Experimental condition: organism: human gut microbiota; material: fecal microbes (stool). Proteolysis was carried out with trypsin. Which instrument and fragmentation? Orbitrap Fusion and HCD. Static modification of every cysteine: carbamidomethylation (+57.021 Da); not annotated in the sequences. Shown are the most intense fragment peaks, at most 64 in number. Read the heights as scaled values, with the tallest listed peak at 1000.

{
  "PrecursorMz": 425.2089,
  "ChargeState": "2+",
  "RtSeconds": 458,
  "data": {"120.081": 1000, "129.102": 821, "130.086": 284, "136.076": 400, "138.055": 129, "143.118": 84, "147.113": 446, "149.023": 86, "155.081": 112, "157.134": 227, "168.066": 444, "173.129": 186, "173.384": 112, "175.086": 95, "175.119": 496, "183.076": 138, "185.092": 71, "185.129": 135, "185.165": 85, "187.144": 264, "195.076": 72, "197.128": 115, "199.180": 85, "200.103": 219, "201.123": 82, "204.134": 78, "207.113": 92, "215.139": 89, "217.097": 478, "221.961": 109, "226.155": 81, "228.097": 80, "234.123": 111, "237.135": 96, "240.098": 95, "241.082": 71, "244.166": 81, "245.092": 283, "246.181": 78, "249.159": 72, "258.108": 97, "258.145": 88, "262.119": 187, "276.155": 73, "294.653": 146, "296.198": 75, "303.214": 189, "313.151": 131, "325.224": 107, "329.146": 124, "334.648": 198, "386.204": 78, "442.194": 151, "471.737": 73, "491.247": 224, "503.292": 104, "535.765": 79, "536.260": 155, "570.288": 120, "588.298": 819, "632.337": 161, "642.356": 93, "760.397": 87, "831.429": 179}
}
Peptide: FNPSQEK
Conf.: strong
Calculated mass: 848.4028 Da
Matched intensity: 42%
Fragment matches: 120.081 immonium F, 129.102 y1-H2O, 130.086 y1-NH3, 147.113 y1, 234.123 a2, 245.092 b2-NH3, 258.145 y2-H2O, 262.119 b2, 276.155 y2, 294.653 y5^2, 313.151 int(PSQ), 386.204 y3-H2O, 442.194 int(PSQE), 491.247 y4, 570.288 y5-H2O, 588.298 y5